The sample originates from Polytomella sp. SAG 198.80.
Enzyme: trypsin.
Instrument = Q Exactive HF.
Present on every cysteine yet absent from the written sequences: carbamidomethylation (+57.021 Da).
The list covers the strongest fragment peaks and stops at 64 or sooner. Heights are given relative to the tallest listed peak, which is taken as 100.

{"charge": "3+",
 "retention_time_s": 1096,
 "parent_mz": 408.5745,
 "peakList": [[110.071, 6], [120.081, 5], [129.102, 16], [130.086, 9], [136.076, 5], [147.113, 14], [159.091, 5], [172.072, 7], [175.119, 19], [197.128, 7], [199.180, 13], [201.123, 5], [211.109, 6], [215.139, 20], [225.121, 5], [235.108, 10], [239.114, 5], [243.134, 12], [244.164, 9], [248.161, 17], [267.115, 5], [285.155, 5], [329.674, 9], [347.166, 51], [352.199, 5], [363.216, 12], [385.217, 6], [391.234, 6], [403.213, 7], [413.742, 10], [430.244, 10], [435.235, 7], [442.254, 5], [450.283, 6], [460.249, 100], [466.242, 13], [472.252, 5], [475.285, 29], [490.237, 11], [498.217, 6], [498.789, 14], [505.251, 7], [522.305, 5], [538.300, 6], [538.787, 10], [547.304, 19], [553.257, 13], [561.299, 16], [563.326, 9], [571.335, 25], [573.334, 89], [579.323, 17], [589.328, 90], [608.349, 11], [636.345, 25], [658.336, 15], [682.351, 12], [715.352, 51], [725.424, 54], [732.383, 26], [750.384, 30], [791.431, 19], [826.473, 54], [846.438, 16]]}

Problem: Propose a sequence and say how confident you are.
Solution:
#1 INGLTHLNITK, almost certain, 99%

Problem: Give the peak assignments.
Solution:
imm H: 110.07
y1-18: 129.10
y1-17: 130.09
y1: 147.11
b2-17: 211.11
y2: 248.16
b3: 285.16
int LTH: 352.20
y6^2: 363.22
y7^2: 413.74
int THLN: 466.24
y4: 475.29
y9^2: 498.79
y10-17^2: 547.30
y5-17: 571.34
a6: 608.35
b6: 636.35
y6: 725.42
y7: 826.47
b8-17: 846.44